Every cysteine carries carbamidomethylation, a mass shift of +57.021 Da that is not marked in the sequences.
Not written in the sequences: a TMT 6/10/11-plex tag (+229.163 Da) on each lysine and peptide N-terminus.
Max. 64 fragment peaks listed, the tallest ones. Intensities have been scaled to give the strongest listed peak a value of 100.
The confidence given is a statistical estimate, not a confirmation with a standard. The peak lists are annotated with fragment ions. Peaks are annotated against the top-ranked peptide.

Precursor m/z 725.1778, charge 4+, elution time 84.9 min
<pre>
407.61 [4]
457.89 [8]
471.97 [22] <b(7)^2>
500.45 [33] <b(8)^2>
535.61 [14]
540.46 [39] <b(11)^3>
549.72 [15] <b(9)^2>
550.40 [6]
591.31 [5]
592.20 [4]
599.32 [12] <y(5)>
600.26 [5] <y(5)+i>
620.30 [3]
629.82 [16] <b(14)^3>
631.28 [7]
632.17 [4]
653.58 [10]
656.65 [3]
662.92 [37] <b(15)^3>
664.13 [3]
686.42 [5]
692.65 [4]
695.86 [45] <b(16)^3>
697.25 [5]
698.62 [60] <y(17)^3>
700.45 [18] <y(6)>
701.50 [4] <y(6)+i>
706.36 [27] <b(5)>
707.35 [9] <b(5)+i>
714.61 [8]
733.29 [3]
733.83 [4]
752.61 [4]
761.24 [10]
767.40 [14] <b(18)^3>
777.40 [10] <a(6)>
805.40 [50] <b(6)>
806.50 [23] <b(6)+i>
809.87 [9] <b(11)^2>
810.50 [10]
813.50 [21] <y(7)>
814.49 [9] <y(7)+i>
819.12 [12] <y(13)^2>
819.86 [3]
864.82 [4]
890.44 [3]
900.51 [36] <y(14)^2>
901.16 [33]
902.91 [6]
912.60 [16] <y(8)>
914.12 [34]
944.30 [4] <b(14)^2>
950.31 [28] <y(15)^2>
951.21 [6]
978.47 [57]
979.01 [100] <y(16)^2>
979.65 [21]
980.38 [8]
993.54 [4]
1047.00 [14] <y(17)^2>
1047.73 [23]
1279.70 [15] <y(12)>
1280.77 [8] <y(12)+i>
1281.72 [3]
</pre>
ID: ASFGNVHGVYKPGNVVLTPTILR [99%]
Modifications: only the fixed ones
Elemental formula: C128[13C]8H219N33[15N]2O34
Calculated monoisotopic mass: 2896.6693 Da
Mass error: +4.4 ppm
Bonds covered: 12 of 22
Organism: Escherichia coli

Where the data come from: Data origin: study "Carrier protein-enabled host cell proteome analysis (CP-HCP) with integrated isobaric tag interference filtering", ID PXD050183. The sample was prepared from Escherichia coli. Conditions of this sample: strain: DH5-alpha; material: cell lysate digest; medium: LB broth. The proteins had been digested by trypsin. Mass spectrometer: Orbitrap Fusion. Fragmentation method: CID. Fragment m/z values are accurate only to about 0.5.